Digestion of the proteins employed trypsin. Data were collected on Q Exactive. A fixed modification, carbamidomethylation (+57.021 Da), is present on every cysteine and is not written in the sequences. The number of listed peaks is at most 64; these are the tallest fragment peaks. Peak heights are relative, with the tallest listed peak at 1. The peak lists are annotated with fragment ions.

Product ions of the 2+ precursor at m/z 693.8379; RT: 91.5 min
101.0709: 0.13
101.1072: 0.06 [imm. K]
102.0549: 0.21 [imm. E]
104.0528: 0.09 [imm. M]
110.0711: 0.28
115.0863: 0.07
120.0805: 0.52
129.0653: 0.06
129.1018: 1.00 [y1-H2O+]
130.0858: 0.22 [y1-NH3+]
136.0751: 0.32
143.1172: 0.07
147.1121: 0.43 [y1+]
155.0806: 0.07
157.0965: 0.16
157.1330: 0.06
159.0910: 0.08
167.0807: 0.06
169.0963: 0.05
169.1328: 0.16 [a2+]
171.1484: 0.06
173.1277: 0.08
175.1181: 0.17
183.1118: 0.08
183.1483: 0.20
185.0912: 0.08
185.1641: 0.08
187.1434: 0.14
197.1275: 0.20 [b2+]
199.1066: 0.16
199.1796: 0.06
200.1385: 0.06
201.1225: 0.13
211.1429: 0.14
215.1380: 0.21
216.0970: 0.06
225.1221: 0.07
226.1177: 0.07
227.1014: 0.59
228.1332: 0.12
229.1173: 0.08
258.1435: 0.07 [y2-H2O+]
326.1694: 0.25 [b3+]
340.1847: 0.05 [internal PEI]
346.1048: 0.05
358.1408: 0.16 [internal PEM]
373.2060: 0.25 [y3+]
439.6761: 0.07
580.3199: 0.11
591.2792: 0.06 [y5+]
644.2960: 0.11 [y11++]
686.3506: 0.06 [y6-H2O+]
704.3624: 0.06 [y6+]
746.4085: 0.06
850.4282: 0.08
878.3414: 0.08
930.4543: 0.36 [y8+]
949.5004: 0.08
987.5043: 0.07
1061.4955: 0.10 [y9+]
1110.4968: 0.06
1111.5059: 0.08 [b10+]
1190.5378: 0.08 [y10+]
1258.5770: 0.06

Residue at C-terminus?
It is lysine (K).

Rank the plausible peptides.
VPEMPEISMPEK, confident, 99%

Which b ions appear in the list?
b2, b3 and b10.

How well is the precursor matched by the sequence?
The calculated m/z comes out at 693.8358, for an error of +3.0 ppm.